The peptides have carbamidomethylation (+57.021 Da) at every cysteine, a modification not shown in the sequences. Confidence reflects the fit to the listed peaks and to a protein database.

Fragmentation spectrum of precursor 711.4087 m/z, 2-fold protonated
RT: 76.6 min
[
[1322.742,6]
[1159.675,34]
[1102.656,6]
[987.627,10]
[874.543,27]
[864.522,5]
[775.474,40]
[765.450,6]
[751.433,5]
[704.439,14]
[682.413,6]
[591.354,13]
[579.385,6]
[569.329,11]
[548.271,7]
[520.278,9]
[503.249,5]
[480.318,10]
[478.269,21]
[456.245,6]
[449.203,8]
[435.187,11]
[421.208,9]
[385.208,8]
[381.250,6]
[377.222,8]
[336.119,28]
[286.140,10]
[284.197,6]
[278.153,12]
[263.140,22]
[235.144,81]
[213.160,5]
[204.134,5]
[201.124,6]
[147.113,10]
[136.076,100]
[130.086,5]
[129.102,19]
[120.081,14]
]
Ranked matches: {"VYGDLVALLTVMK": "99%"}
Modifications: none | Mass error: +2.0 ppm | Share of listed intensity explained: 85% | Bond coverage: 12 of 12
Matched peaks: y1 (147.113) | y2 (278.153) | y3 (377.222) | y4 (478.269) | y5 (591.354) | y6 (704.439) | y7 (775.474) | y8 (874.543) | y9 (987.627) | y10 (1102.656) | y11 (1159.675) | y12 (1322.742) | b2 (263.140) | b4 (435.187) | b5 (548.271) | y1-H2O (129.102) | y1-NH3 (130.086) | a2 (235.144) | a5 (520.278) | internal TV (201.124) | internal LV (213.160) | internal LVA (284.197) | internal GDL (286.140) | internal YGD (336.119) | internal GDLV (385.208) | internal YGDL (449.203) | immonium Y (136.076)

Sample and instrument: Proteolysis: trypsin. The peptide ions were fragmented by HCD; the mass spectrometer was Orbitrap Exploris 480.